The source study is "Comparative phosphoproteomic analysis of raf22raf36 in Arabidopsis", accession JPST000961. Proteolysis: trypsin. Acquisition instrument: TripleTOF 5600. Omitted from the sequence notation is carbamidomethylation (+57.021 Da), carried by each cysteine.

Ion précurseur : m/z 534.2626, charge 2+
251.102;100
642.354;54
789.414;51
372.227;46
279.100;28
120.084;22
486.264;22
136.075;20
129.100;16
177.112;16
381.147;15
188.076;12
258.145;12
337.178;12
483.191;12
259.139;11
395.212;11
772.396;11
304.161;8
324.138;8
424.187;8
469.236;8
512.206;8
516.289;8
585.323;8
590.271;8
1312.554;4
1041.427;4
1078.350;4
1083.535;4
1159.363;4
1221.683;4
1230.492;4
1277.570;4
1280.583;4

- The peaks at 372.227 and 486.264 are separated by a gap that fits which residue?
  The separation is 114.037, consistent with asparagine (N) at residue mass 114.043.

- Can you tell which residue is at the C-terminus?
  K = lysine.

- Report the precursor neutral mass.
  1066.511 Da; that is (m/z − 1.00728) times 2.

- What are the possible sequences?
  - DYFGVNPQK, probability 0.99

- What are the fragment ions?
  372.227 -> y3; 486.264 -> y4; 642.354 -> y6; 789.414 -> y7; 395.212 -> y7²⁺; 279.100 -> b2; 483.191 -> b4; 258.145 -> y2-NH3; 469.236 -> y4-NH3; 772.396 -> y7-NH3; 251.102 -> a2; 120.084 -> Imm-F; 136.075 -> Imm-Y

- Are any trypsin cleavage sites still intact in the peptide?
  None were missed.

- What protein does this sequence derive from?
  Ferredoxin--nitrite reductase, chloroplastic (NIR1, Q39161), residues 375 to 383; number of other genes with the same peptide: 5.

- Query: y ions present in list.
  y3, y4, y6 and y7.